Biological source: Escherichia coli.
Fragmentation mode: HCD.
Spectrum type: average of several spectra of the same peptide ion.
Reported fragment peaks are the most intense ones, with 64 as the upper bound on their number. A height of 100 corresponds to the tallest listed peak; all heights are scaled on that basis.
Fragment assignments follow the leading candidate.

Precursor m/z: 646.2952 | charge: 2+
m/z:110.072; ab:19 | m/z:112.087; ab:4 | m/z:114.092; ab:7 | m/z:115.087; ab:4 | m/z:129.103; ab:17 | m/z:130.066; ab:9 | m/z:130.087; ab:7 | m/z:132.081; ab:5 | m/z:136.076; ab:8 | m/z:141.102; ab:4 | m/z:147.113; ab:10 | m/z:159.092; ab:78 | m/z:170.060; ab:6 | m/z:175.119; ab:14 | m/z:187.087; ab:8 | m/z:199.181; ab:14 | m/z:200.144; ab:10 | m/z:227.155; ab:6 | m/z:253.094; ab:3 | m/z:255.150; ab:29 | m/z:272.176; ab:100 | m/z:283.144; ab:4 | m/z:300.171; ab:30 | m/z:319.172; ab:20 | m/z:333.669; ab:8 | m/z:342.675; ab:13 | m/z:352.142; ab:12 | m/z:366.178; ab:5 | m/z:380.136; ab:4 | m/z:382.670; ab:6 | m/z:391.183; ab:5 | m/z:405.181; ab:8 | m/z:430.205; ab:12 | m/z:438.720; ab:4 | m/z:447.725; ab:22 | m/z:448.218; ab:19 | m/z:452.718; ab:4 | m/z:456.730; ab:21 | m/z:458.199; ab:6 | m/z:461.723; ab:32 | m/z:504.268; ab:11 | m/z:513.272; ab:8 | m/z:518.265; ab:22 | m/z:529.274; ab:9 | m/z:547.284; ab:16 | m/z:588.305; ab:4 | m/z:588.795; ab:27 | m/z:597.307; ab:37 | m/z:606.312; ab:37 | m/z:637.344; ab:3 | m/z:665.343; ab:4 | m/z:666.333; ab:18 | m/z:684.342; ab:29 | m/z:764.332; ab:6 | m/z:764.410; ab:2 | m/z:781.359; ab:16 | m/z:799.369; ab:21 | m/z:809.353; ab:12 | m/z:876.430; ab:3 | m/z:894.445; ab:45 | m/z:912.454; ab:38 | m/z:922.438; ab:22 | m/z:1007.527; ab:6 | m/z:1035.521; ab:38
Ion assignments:
175.119,y1 +R
319.172,y3 +GS
448.218,y4 +E
547.284,y5 +V
300.171,b2 +WI
430.205,y4-H2O
529.274,y5-H2O
272.176,a2
597.307,p-H3PO4(2+)
110.072,imm(H)
112.087,imm(R-NH3)
159.092,imm(W)
Proposed sequence: WILDH[Phospho]VEGSR (99%)
Theoretical neutral mass: 1290.5758 Da
Cleavages seen: 5 of 9
Species: Escherichia coli
Residues whose order the peaks leave open: W1-I2, L3-H5, G8-S9